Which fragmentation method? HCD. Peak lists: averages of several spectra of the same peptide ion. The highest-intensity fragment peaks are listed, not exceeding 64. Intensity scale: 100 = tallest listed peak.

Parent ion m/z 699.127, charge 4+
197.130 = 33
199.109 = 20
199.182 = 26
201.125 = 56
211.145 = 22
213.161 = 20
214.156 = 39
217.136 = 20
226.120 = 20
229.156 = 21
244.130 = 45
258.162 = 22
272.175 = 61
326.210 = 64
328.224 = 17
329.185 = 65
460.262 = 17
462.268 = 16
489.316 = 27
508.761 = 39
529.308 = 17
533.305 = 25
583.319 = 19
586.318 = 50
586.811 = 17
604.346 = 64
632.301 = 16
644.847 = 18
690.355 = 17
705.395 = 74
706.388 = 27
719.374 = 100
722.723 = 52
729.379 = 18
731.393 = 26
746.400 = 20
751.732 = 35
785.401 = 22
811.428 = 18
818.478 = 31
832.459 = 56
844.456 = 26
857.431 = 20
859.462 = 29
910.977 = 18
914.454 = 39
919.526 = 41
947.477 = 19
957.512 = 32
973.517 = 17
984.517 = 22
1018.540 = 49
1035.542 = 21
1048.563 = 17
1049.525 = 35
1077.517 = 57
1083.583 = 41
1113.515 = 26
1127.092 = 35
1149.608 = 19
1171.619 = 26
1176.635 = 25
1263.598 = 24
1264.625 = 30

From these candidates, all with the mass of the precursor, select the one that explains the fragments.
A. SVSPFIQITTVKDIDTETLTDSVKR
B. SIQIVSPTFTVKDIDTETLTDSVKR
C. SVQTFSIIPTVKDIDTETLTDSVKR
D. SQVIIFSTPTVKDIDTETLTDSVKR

SIQIVSPTFTVKDIDTETLTDSVKR, listed as B. Matched b and y ions by option: 11 for A, 20 for B, 11 for C and 13 for D.

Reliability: 99%
Assignments: b2 201.125, b3 329.185, y8^2+ 460.262, y4 489.316, y5-H2O 586.318, y5 604.346, y18^3+ 690.355, y6 705.395, y6 isotope 706.388, y19^3+ 722.723, y20^3+ 751.732, y7 818.478, y16^2+ 910.977, y8 919.526, b9 973.517, y17^2+ 984.517, y9 1048.563, y19^2+ 1083.583, y20^2+ 1127.092, y10 1149.608, y21^2+ 1176.635, y11 1264.625